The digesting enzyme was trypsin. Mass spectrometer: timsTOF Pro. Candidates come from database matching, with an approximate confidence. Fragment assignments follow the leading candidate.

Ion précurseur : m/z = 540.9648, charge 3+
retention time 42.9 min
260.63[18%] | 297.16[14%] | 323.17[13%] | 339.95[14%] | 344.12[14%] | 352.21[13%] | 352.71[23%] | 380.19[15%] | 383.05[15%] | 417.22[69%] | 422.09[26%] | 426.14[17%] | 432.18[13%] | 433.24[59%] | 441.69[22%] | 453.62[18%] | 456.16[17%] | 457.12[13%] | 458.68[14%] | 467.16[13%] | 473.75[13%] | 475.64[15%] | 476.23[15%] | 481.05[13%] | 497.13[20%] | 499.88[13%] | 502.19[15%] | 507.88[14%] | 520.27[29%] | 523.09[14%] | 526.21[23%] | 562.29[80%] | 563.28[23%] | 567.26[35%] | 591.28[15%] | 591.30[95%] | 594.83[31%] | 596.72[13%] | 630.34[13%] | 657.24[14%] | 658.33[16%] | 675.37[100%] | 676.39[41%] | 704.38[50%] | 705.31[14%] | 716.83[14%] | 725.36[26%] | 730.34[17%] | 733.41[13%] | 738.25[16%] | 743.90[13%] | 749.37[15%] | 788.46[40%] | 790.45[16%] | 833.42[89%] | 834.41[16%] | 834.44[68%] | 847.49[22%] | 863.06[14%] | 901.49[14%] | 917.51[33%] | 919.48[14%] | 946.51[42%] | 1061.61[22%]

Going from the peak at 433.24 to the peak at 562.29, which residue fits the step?
Gap 129.05: glutamate (E), residue mass 129.04.

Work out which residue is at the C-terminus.
K = lysine.

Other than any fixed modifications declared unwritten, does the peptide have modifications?
No, there is none to report.

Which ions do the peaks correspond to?
260.63 b4²⁺, 417.22 b7²⁺, 433.24 y4, 473.75 b8²⁺, 520.27 b4, 562.29 y5, 591.30 b5, 594.83 b10²⁺, 630.34 b11²⁺, 675.37 y6, 676.39 a6, 704.38 b6, 733.41 y13-H2O²⁺, 788.46 y7, 833.42 b7, 917.51 y8, 946.51 b8

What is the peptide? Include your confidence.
{"HRPEALELLEAQSK": "99%"}

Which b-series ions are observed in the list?
b4, b5, b6, b7, b8, b10 and b11.